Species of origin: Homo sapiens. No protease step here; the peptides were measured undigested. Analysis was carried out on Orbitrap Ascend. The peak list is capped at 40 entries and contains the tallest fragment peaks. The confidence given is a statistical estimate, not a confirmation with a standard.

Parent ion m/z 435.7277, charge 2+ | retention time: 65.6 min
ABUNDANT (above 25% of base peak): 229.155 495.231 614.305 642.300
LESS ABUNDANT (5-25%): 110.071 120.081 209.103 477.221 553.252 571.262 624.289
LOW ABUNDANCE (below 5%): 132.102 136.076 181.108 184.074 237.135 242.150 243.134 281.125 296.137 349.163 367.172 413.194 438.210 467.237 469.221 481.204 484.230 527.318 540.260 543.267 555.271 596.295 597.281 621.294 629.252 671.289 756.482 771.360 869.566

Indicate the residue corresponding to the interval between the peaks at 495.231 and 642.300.
The gap is 147.069, which matches phenylalanine (F), residue mass 147.068.

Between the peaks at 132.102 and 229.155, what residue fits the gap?
Subtraction gives 97.053, which matches the residue mass of proline (P) (97.053).

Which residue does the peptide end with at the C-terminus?
Leucine or isoleucine (L/I).

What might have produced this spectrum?
HASAAGFPL
ID confidence: firm

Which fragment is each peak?
* 132.102 = y1+ +L
* 229.155 = y2+ +P
* 209.103 = b2+ +HA
* 296.137 = b3+ +S
* 367.172 = b4+ +A
* 438.210 = b5+ +A
* 495.231 = b6+ +G
* 642.300 = b7+ +F
* 349.163 = b4-H2O+
* 477.221 = b6-H2O+
* 624.289 = b7-H2O+
* 181.108 = a2+
* 467.237 = a6+
* 614.305 = a7+
* 110.071 = immonium H
* 120.081 = immonium F